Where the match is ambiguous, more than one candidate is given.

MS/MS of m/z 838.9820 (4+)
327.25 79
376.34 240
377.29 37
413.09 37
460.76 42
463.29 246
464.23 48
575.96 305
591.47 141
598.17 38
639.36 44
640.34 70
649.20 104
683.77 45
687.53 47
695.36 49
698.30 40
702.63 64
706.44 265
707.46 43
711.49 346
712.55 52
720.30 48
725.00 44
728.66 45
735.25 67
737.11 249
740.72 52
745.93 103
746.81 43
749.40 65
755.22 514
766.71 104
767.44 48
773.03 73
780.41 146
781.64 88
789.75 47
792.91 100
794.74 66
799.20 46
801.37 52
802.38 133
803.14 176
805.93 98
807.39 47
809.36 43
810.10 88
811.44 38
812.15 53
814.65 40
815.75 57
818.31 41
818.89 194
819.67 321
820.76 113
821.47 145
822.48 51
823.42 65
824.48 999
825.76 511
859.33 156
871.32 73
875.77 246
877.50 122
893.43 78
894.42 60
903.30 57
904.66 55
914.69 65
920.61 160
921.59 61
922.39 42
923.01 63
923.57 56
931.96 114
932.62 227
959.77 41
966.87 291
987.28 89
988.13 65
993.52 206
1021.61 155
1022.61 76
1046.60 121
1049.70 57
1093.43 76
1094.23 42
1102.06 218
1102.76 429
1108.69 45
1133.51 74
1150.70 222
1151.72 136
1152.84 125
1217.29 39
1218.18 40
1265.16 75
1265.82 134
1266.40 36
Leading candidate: [TMT6plex]-LPSALLPQTPGSVLLQSPFSAVTLDQSK[TMT6plex] (0.99)
Calculated mass: 3351.9059 Da
Precursor error: -2.1 ppm
Share of listed intensity explained: 45%
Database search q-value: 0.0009
Measured neutral mass: 3351.899 Da
Order not shown by the fragments: L1-L5, P7-Q8, P10-V13, P18-V22
What each peak is:
376.34,y1
377.29,y1 M+1
463.29,y2
464.23,y2 M+1
575.96,b9^2
591.47,y3
706.44,y4
707.46,y4 M+1
711.49,b5
712.55,b5 M+1
755.22,y12^2
818.89,y13^2
819.67,y5
820.76,y5 M+1
824.48,b6
859.33,b15^2
875.77,y14^2
920.61,y6
931.96,y15^2
966.87,b17^2
1049.70,b8
1102.06,y19^2
1150.70,b9
1151.72,b9 M+1

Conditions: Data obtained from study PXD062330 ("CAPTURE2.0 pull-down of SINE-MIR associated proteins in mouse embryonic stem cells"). The specimen is from Mus musculus. Sample details: strain: embryonic stem cells; material: cells; extract: CAPTURE2.0 biotin pull-down (biotinylated dCas9 with MIR-targeting sgRNAs). Protein cleavage by trypsin. Which instrument and fragmentation? Orbitrap Eclipse and CID. Low-resolution MS/MS; allow 0.5 m/z on fragment masses.